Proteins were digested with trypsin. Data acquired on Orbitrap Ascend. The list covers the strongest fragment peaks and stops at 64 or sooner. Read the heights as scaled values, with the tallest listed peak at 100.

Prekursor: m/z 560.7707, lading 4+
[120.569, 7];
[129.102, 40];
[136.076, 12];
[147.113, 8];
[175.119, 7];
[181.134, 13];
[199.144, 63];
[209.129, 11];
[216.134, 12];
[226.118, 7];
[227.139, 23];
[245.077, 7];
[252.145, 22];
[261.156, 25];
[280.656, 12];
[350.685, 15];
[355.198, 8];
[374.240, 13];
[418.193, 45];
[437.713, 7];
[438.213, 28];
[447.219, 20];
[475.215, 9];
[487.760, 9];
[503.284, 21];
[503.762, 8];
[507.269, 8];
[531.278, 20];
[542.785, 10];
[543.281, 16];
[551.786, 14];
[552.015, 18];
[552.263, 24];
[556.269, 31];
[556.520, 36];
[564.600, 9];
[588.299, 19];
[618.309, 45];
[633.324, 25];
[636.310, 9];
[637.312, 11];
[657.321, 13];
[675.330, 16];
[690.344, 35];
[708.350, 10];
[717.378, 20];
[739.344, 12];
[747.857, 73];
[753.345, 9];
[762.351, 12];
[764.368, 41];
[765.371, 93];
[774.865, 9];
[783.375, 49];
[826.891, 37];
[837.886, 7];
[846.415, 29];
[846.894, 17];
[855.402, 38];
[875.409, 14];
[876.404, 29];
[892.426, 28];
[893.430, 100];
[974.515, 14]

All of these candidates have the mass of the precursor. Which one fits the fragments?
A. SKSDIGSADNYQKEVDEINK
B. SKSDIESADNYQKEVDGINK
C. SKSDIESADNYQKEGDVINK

Best fit: A
b and y ion matches: 23 for A, 7 for B and 7 for C.

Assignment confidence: 0.99
Peaks accounted for: y1-H2O 129.102 | imm. Y 136.076 | y1 147.113 | b2 216.134 | int(DE) 245.077 | y4^2 252.145 | y2 261.156 | y3 374.240 | b4 418.193 | y8^2 487.760 | y4 503.284 | b5 531.278 | y9-H2O^2 542.785 | y9-NH3^2 543.281 | y9^2 551.786 | precursor-H2O^4 556.269 | precursor-NH3^4 556.520 | b6 588.299 | y5 618.309 | y10^2 633.324 | b7-H2O 657.321 | b7 675.330 | y11^2 690.344 | y6 717.378 | y12-NH3^2 739.344 | y12^2 747.857 | b14-H2O^2 753.345 | b14^2 762.351 | y13-NH3^2 774.865 | y13^2 783.375 | y14^2 826.891 | y7 846.415 | y15-NH3^2 846.894 | y15^2 855.402 | y8 974.515